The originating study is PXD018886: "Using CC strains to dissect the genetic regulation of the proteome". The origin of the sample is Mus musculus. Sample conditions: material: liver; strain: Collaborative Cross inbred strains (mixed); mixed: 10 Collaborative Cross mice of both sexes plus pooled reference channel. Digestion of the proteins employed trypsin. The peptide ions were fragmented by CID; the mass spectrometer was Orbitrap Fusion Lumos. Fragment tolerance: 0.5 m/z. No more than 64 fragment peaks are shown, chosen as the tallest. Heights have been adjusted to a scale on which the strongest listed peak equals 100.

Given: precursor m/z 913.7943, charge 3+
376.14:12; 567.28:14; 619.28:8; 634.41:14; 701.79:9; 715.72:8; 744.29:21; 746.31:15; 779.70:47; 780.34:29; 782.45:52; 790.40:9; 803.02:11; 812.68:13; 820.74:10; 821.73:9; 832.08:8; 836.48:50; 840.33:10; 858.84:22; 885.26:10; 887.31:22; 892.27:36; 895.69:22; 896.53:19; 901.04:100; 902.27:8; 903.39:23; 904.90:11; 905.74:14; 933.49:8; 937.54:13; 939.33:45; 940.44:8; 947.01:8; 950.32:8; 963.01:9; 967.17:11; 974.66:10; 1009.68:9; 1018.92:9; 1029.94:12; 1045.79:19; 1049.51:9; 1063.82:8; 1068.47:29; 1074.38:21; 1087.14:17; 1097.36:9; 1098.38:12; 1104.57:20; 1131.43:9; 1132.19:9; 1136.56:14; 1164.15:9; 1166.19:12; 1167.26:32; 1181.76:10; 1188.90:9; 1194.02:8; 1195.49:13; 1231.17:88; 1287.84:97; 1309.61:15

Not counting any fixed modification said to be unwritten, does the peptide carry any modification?
Yes. Modification(s): a TMT 6/10/11-plex tag on the N-terminus and oxidation on M22.

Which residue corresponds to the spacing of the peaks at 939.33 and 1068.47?
The step is 129.14; glutamate (E) has residue mass 129.04 and matches it.

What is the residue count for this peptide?
Number of residues: 22.

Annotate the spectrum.
m/z 939.33: y8
m/z 1068.47: y9
m/z 1181.76: y10
m/z 1309.61: y12
m/z 1087.14: y19^2
m/z 567.28: b3
m/z 634.41: b9^2
m/z 744.29: b11^2
m/z 779.70: b12^2
m/z 836.48: b13^2
m/z 901.04: b14^2
m/z 1074.38: b17^2
m/z 1131.43: b18^2
m/z 1167.26: b19^2
m/z 1231.17: b20^2
m/z 1287.84: b21^2
m/z 892.27: b6 or b14-H2O^2
m/z 940.44: y8 isotope

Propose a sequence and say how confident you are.
[TMT6plex]-HSLPDLPYDYGALEPHINAQIM[Oxidation] (confident, 99%)

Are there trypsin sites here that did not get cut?
Zero missed sites.

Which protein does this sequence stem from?
Superoxide dismutase [Mn], mitochondrial (Sod2, P09671), residues 26 to 47.

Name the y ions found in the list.
y8, y9, y10, y12 and y19.

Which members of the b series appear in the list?
b3, b9, b11, b12, b13, b14, b17, b18, b19, b20 and b21.